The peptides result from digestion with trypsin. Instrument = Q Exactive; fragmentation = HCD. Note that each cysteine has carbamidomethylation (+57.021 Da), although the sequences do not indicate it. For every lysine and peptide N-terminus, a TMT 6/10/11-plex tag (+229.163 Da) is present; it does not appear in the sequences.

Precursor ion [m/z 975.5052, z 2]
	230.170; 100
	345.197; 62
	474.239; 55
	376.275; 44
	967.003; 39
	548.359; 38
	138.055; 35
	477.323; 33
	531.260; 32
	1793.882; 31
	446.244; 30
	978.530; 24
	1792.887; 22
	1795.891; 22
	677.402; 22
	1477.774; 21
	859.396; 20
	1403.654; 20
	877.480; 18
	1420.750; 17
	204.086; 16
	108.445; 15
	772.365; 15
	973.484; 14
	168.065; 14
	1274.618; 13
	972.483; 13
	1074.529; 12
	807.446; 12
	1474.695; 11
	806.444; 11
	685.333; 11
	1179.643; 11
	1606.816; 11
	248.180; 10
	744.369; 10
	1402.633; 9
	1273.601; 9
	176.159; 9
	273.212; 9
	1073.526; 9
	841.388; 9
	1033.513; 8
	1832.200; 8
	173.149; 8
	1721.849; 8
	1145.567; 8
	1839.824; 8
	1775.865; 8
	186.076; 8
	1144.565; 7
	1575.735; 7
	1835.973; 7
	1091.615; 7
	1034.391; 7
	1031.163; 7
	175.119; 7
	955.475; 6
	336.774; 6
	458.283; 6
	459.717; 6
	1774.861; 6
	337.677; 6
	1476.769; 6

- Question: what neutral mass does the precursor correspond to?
  Neutral mass: 1948.996 Da; formula: (m/z − 1.00728) × 2.

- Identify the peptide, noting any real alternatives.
  - DEGPGSSITAEEATK	99%

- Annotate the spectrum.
  230.170: whole tag, 345.197: b1, 376.275: y1, 446.244: a2, 474.239: b2, 477.323: y2, 531.260: b3, 548.359: y3, 677.402: y4, 685.333: b5, 744.369: a6, 772.365: b6, 806.444: y5, 841.388: b7-H2O, 859.396: b7, 877.480: y6, 972.483: b8, 973.484: b8 isotope, 978.530: y7, 1073.526: b9, 1091.615: y8, 1144.565: b10, 1145.567: b10 isotope, 1273.601: b11, 1476.769: y13

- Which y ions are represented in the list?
  y1, y2, y3, y4, y5, y6, y7, y8 and y13.

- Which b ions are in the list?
  b1, b2, b3, b5, b6, b7, b8, b9, b10 and b11.